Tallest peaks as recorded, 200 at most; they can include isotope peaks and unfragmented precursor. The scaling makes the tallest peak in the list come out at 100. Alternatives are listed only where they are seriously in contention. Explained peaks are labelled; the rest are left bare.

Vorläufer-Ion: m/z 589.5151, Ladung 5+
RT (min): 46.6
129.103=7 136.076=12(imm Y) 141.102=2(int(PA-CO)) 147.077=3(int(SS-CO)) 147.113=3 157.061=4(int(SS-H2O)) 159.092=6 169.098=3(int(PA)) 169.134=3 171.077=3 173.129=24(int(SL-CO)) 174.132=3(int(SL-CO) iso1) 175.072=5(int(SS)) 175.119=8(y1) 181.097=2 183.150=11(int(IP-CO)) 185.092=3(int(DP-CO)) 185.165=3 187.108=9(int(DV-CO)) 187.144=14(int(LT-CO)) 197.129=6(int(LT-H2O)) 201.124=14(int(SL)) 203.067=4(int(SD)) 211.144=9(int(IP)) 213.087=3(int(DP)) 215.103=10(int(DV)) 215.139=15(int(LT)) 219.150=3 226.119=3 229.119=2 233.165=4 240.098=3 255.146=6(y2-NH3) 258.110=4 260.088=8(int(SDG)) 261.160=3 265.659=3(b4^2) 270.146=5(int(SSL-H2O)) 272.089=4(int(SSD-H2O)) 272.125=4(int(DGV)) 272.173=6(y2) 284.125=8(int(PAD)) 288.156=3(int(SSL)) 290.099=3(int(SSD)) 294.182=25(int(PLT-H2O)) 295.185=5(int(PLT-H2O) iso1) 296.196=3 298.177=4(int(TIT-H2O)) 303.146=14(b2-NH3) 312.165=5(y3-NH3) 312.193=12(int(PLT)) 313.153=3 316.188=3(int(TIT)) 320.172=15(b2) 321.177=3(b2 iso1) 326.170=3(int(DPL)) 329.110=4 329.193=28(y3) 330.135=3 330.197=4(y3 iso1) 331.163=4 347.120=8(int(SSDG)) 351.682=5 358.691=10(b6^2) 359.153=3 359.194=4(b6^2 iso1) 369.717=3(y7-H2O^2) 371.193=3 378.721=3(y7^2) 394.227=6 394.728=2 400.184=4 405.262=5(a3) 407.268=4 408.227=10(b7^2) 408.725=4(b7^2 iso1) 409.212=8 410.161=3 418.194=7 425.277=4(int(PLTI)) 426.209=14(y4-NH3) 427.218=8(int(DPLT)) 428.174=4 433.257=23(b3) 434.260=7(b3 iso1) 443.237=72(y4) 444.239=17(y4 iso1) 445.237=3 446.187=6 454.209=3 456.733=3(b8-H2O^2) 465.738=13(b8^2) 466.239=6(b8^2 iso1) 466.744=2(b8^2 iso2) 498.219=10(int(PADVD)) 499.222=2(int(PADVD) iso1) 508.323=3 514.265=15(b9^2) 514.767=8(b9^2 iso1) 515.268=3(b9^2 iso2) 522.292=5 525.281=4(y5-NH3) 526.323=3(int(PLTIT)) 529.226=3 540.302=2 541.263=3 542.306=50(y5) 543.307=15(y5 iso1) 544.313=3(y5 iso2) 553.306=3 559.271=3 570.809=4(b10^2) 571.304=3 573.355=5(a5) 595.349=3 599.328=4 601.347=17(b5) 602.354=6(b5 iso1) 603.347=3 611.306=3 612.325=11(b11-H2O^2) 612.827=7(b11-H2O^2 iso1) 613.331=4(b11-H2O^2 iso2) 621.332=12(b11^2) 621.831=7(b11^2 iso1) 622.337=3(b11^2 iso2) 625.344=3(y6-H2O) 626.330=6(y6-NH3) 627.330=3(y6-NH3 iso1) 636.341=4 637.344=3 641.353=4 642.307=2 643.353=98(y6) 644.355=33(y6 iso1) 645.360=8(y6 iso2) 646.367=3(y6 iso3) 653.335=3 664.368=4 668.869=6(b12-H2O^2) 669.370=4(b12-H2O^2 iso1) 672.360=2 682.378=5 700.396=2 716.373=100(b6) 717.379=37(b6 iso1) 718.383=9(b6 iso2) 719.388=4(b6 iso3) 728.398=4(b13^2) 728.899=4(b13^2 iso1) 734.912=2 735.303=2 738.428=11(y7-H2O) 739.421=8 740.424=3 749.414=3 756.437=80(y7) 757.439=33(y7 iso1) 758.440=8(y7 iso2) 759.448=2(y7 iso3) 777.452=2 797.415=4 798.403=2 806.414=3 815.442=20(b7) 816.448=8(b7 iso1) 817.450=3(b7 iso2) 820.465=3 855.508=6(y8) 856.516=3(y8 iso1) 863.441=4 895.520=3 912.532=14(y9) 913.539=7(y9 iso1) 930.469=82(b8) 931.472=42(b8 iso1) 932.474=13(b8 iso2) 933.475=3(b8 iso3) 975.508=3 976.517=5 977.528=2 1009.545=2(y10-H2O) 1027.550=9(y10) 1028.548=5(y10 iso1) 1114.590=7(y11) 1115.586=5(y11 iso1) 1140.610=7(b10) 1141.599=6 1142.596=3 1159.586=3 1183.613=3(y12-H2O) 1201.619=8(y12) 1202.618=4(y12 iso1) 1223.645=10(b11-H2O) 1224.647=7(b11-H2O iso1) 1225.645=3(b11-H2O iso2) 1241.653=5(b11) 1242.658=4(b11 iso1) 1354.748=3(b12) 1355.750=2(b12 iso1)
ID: YRIPADVDPLTITSSLSSDGVLTVNGPR, 99%
Formula: C128H211N35O44
Monoisotopic mass: 2942.5349 Da
Precursor error: +1.4 ppm
Backbone bonds with an ion: 24 of 27
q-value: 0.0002
Protein match: Alpha-crystallin B chain (CRYAB, P02511)
Precursor neutral mass: 2942.539 Da

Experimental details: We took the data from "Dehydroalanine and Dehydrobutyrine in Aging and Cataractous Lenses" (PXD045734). The sample comes from Homo sapiens. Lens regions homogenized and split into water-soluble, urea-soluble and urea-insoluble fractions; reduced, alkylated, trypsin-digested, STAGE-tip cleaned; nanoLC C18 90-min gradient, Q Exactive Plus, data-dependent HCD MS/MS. Experimental condition: material: lens fiber cells; extract: urea-soluble fraction. Protein cleavage by trypsin. Dissociation method: HCD.